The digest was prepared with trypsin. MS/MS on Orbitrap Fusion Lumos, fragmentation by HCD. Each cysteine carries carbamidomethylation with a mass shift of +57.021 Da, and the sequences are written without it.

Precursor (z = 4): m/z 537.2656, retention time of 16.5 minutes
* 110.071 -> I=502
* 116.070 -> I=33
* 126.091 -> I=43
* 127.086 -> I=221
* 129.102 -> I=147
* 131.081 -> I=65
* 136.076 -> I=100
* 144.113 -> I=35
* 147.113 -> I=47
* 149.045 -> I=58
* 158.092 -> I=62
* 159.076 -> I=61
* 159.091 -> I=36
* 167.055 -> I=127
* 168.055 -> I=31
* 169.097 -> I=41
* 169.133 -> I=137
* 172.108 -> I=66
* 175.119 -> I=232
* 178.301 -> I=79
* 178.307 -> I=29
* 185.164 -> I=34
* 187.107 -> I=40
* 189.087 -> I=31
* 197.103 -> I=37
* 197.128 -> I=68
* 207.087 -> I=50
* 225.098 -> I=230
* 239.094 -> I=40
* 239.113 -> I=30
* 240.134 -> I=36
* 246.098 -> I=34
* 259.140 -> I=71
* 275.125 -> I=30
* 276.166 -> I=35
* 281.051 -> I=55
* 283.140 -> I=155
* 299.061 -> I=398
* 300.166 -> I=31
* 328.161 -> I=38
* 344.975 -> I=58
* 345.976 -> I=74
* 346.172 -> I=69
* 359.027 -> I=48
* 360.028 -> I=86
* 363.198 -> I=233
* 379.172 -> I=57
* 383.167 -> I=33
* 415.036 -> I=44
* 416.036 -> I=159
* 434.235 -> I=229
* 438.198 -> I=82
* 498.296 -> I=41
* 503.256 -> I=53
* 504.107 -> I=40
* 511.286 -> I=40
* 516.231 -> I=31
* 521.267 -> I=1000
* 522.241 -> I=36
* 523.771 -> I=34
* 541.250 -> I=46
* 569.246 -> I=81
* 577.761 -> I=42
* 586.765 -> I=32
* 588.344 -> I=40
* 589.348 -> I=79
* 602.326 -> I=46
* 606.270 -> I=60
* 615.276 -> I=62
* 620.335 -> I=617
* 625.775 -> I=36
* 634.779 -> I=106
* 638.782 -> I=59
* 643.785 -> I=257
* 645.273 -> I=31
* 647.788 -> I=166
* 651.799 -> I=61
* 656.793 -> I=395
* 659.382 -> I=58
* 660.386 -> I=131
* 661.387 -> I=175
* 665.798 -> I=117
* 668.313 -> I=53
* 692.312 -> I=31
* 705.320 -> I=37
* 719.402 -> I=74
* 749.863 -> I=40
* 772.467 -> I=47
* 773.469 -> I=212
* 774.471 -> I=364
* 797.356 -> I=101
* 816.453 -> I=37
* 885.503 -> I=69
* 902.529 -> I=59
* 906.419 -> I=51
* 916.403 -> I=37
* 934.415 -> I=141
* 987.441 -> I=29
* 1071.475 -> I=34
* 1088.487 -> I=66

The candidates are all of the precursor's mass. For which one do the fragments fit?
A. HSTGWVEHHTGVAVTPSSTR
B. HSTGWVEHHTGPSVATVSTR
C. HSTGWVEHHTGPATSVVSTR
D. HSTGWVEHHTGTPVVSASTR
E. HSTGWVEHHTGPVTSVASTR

Which one? D, HSTGWVEHHTGTPVVSASTR. The matched b and y ions number 13 for A, 12 for B, 12 for C, 18 for D and 14 for E.

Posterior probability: 99%
Peak labels: 521.267 y5; 620.335 y6; 110.071 imm(H); 656.793 b12-18(2+); 363.198 y3; 175.119 y1; 225.098 b2; 434.235 y4; 934.415 b8; 169.133 internal PV-28; 665.798 b12(2+); 797.356 b7; 569.246 b5; 719.402 y7; 259.140 y2-17; 346.172 y3-17; 197.128 internal PV; 131.081 internal TG-28; 158.092 y1-17; 615.276 b11(2+); 159.076 internal TG; 606.270 b11-18(2+); 668.313 b6; 503.256 y5-18; 906.419 a8; 207.087 b2-18; 602.326 y6-18; 541.250 a5; 577.761 b10-18(2+); 169.097 internal VS-18; 187.107 internal VS; 916.403 b8-18; 197.103 a2; 816.453 y8; 705.320 b13-18(2+); 159.091 imm(W); 276.166 y2; 1071.475 b9; 383.167 b4; 586.765 b10(2+); 189.087 internal ST; 239.113 internal HT; 275.125 internal HH